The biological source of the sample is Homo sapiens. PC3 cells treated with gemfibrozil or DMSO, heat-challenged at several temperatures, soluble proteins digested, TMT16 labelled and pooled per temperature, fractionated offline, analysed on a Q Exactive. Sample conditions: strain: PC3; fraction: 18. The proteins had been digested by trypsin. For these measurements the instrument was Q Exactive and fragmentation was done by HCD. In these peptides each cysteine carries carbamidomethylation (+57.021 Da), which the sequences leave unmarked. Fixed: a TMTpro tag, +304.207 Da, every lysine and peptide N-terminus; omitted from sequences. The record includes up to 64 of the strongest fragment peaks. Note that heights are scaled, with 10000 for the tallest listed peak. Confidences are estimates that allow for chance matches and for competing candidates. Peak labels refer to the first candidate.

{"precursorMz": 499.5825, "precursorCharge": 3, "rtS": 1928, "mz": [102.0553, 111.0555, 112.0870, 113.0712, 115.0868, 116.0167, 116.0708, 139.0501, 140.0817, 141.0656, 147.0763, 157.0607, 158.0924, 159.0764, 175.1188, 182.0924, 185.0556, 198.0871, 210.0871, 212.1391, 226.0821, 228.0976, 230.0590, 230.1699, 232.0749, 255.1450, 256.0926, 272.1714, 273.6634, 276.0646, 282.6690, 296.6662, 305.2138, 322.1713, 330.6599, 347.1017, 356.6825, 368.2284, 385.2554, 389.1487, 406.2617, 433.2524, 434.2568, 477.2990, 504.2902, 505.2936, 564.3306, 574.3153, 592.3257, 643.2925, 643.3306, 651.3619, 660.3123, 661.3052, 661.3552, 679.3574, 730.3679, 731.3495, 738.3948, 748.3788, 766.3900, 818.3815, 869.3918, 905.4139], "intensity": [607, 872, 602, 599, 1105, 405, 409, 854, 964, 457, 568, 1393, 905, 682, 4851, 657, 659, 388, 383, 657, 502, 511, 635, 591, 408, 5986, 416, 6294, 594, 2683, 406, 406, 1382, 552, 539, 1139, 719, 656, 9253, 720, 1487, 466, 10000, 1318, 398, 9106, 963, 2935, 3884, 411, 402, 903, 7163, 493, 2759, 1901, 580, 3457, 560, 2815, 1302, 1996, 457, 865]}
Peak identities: {"y1": 175.1188, "y2": 272.1714, "y3": 385.2554, "y5": 660.3123, "y5²⁺": 330.6599, "y6": 731.3495, "y7": 818.3815, "y8": 905.4139, "b1": 434.2568, "b2": 505.2936, "b3": 592.3257, "b4": 679.3574, "b5": 766.3900, "y1-NH3": 158.0924, "y2-NH3": 255.1450, "y3-NH3": 368.2284, "y5-NH3": 643.2925, "b3-H2O": 574.3153, "b5-H2O": 748.3788, "a1": 406.2617, "a2": 477.2990, "a3": 564.3306, "a4": 651.3619, "a5": 738.3948, "int. AS-H2O": 141.0656, "int. AS": 159.0764, "int. AC": 232.0749, "int. CD": 276.0646, "int. ACD": 347.1017, "int. CDL": 389.1487, "immonium E": 102.0553, "immonium R-NH3": 112.0870, "tag ion": 305.2138}
Putative peptide: EASSSACDLPR, probability 0.99
Chemical formula: C54[13C]7H102N16[15N]2O23S
Error: -0.3 ppm
Matched intensity: 81%
Cleavages seen: 9 of 10
Measured neutral mass: 1495.726 Da